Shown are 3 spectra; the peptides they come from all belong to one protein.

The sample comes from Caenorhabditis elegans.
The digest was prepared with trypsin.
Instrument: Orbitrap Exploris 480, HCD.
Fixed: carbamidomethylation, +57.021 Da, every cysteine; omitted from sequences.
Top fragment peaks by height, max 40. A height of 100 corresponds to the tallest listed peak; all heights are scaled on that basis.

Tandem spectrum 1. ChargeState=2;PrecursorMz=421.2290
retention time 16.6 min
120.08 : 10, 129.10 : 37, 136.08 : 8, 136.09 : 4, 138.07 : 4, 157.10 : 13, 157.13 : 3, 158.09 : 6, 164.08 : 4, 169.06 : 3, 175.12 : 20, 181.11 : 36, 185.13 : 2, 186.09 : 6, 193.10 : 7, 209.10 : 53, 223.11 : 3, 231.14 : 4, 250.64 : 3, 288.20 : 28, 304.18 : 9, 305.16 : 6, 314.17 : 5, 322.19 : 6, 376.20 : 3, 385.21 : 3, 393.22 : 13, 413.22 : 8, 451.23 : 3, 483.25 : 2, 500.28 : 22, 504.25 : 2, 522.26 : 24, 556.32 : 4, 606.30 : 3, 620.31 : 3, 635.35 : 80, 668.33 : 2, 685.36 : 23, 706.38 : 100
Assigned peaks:
y1 175.12
y2 288.20
y4 500.28
y4^2 250.64
y6 685.36
b2 157.10
y1-NH3 158.09
y4-NH3 483.25
y6-NH3 668.33
a2 129.10
Candidate: GVGQPDIR
Confidence: 0.99

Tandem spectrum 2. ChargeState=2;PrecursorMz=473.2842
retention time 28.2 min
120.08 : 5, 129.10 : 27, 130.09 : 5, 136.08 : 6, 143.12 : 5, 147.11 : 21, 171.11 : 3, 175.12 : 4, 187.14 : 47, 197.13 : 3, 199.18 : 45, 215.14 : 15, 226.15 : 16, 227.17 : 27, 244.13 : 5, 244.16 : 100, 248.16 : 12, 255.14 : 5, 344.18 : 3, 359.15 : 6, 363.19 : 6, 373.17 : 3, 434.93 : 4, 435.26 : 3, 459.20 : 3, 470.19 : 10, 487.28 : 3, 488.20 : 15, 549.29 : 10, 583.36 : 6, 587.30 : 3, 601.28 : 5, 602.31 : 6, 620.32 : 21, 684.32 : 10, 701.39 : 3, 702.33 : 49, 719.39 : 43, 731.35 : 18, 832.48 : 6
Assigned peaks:
y1 147.11
y2 248.16
y3 363.19
y5 549.29
y6 620.32
y7 719.39
y8 832.48
b2 227.17
y1-H2O 129.10
y1-NH3 130.09
y6-H2O 602.31
a2 199.18
int(ASVD) 373.17
Candidate: LLVASVDTK
Confidence: 0.99

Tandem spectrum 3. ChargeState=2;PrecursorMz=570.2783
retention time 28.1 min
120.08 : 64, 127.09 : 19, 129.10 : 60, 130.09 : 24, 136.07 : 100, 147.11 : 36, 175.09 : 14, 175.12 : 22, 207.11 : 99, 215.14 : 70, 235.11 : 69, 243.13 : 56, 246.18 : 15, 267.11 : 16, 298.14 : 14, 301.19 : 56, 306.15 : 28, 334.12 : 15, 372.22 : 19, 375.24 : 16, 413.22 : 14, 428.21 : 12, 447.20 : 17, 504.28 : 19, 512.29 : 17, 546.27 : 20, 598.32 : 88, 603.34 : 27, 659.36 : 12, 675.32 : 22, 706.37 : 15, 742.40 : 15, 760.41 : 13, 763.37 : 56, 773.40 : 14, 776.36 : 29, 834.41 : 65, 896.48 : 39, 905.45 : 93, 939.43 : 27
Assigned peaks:
y1 175.12
y3 375.24
y4 504.28
y5 603.34
y6 763.37
y7 834.41
y8 905.45
b2 235.11
b3 306.15
a2 207.11
imm. Y 136.07
Candidate: AYAACVESLR
Confidence: 0.99

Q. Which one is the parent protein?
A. Anaphase-promoting complex subunit 2 (apc-2, P34514).

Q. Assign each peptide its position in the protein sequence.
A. GVGQPDIR (67-74), LLVASVDTK (275-283), AYAACVESLR (288-297).

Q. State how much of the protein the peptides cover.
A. They cover 4% of the protein, 27 of its 731 residues.